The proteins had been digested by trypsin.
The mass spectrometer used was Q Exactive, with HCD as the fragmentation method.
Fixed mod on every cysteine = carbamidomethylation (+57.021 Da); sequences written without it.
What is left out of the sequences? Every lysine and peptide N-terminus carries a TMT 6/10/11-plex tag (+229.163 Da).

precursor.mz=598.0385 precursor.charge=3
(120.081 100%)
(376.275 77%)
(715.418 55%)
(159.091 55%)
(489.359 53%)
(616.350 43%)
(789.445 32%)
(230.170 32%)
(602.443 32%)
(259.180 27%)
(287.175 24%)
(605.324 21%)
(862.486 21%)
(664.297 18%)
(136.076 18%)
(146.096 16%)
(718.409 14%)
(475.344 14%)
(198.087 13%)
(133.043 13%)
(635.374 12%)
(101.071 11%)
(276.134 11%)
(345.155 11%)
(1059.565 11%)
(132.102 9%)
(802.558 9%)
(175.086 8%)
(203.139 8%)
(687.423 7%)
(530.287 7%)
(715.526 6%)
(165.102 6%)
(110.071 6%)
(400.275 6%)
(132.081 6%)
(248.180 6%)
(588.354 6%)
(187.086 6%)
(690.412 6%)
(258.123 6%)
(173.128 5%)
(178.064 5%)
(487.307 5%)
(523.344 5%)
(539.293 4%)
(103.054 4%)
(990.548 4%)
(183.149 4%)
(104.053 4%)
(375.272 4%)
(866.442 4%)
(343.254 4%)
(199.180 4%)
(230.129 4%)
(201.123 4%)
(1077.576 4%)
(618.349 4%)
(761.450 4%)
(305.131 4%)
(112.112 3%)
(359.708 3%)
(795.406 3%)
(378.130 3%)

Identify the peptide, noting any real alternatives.
#1 GISEVFQSLLLK: 0.99

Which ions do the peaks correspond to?
imm. Q = 101.071, imm. F = 120.081, int IS-CO = 173.128, int IS = 201.123, intact tag = 230.170, int FQ = 276.134, y1 = 376.275, b2 = 400.275, b3 = 487.307, y2 = 489.359, a4 = 588.354, y3 = 602.443, b4 = 616.350, a5 = 687.423, b5 = 715.418, y4 = 715.526, y5 = 802.558, b6 = 862.486, b7 = 990.548, b8-H2O = 1059.565, b8 = 1077.576